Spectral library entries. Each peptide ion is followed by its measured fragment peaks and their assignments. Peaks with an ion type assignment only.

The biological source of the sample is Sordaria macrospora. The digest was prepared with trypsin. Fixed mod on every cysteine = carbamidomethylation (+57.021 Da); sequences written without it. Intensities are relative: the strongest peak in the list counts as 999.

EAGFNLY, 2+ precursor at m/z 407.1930
84.045  16 (immonium E-18)
86.097  811 (immonium L/I)
87.056  103 (immonium N)
102.055  14 (a1)
120.081  463 (immonium F)
136.076  747 (immonium Y)
173.092  39 (a2)
177.102  195 (int(GF-28))
182.081  999 (y1)
183.076  71 (b2-18)
200.139  58 (int(NL-28))
201.087  25 (b2)
205.097  145 (int(GF))
228.134  41 (int(NL))
240.097  17 (b3-18)
258.109  50 (b3)
262.119  128 (int(FN))
295.167  30 (y2)
319.140  176 (int(GFN))
377.182  52 (a4)
390.179  16 (int(AGFN))
392.182  11 (y3-17)
405.178  21 (b4)
432.223  13 (int(GFNL))
501.209  37 (b5-18)
502.197  12 (b5-17)
519.217  36 (b5)
614.293  24 (b6-18)
Estimated probability: 95%